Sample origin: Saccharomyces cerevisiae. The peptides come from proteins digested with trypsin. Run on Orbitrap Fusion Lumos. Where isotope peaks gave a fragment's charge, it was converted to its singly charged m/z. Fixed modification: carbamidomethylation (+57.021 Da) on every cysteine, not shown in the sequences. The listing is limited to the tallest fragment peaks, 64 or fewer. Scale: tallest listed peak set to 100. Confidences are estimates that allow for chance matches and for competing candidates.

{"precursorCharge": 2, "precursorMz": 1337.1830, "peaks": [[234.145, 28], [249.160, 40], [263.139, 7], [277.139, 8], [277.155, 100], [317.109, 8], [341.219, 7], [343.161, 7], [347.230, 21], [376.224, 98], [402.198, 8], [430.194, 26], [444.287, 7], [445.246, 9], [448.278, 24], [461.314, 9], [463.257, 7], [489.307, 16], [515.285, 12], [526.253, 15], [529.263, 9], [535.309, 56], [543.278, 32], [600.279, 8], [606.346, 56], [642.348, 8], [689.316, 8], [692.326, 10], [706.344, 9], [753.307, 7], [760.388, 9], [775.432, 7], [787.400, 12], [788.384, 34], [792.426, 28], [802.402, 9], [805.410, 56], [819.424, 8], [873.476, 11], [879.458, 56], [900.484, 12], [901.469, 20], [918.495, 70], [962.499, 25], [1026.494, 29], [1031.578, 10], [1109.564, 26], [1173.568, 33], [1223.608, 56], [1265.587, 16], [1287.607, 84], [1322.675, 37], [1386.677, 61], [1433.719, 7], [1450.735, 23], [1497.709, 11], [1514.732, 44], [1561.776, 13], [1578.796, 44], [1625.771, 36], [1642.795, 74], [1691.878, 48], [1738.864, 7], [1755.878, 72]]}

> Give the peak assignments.
y2 +SK 234.145, y3 +L 347.230, y4 +T 448.278, y5 +S 535.309, y6 +A 606.346, y7 +W 792.426, y8 +S 879.458, y9 +M(+15.99) 1026.494, y10 +F 1173.568, y11 +N 1287.607, y12 +V 1386.677, y13 +Q 1514.732, y14 +Q 1642.795, y15 +I 1755.878, b2 +LY 277.155, b3 +V 376.224, b4 +I 489.307, b7 +SDN 805.410, b8 +I 918.495, b9 +I 1031.578, y9-CH4SO 962.499, y10-CH4SO 1109.564, y11-CH4SO 1223.608, y12-CH4SO 1322.675, y13-CH4SO 1450.735, y13-NH3 1497.709, y14-CH4SO 1578.796, y14-NH3 1625.771, y15-CH4SO 1691.878, y15-NH3 1738.864, b7-H2O 787.400, b7-NH3 788.384, b8-H2O 900.484, b8-NH3 901.469, a2 249.160, a4 461.314, internal YV 263.139, internal SDN 317.109, internal NII 341.219, internal DNI 343.161, internal ISDN 430.194, internal YVIS 463.257

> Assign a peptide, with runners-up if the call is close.
LYVISDNIIQQVNFM(+15.99)SWASTLSK (secure, 99%)